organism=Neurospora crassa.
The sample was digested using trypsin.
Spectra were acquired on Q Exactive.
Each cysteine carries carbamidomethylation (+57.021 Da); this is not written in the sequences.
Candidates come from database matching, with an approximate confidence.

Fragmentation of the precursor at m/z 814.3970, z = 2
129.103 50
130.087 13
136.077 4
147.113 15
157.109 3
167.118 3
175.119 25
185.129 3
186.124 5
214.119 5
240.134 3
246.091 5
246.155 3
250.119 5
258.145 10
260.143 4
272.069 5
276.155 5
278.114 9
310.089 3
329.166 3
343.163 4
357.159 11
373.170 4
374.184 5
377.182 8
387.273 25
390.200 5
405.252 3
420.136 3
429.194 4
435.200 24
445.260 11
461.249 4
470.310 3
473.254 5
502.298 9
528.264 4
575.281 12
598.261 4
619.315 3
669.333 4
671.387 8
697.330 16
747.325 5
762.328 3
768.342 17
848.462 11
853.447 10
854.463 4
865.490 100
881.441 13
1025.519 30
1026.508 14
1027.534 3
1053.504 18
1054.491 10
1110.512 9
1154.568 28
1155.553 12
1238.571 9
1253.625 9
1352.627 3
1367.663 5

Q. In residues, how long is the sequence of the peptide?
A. Peptide length = 14 residues.

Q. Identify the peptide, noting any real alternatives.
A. RYDYVALGDGQNEK (prob. 0.90)

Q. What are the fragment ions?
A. 129.10 [y1-H2O], 130.09 [y1-NH3], 136.08 [Y immonium], 147.11 [y1], 258.15 [y2-H2O], 276.16 [y2], 343.16 [int(LGDG)], 373.17 [y3-NH3], 390.20 [y3], 435.20 [b3], 575.28 [y5], 598.26 [b4], 669.33 [a5], 697.33 [b5], 747.33 [y7], 881.44 [b7], 1053.50 [b9], 1110.51 [b10], 1238.57 [b11], 1352.63 [b12]